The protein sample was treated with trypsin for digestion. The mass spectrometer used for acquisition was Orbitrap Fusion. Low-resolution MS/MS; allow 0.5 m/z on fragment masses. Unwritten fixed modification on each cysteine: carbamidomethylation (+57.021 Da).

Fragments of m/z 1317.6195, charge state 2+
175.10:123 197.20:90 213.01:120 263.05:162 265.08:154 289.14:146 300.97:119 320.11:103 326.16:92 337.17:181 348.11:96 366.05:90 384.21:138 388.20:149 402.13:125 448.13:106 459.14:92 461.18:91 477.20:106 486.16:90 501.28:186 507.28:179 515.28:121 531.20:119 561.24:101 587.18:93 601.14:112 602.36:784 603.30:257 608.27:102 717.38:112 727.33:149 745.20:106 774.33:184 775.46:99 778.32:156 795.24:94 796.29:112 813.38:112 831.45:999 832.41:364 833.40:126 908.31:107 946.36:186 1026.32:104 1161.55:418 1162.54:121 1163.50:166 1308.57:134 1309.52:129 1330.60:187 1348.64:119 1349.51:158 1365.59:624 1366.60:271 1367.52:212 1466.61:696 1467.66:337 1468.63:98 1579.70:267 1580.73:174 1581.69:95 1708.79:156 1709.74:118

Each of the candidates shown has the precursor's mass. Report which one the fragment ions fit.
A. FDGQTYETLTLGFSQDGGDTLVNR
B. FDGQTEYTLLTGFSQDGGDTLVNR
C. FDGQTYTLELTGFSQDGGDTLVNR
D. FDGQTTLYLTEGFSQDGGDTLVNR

Final answer: C, FDGQTYTLELTGFSQDGGDTLVNR. Series b and y, matched ions: 16 for A, 17 for B, 19 for C and 16 for D.

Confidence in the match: 99%
Peak annotations:
  175.10 y1
  289.14 y2
  388.20 y3
  501.28 y4
  602.36 y5
  717.38 y6
  774.33 y7
  831.45 y8
  946.36 y9
  1161.55 y11
  1365.59 y13
  1466.61 y14
  1579.70 y15
  1708.79 y16
  263.05 b2
  320.11 b3
  448.13 b4
  531.20 b5-H2O
  795.24 b7-H2O
  796.29 b7-NH3
  908.31 b8-H2O
  813.38 b7 or y8-H2O
  603.30 y5 13C
  775.46 y7 13C
  832.41 y8 13C
  1162.54 y11 13C
  1366.60 y13 13C
  1467.66 y14 13C
  1580.73 y15 13C
  1709.74 y16 13C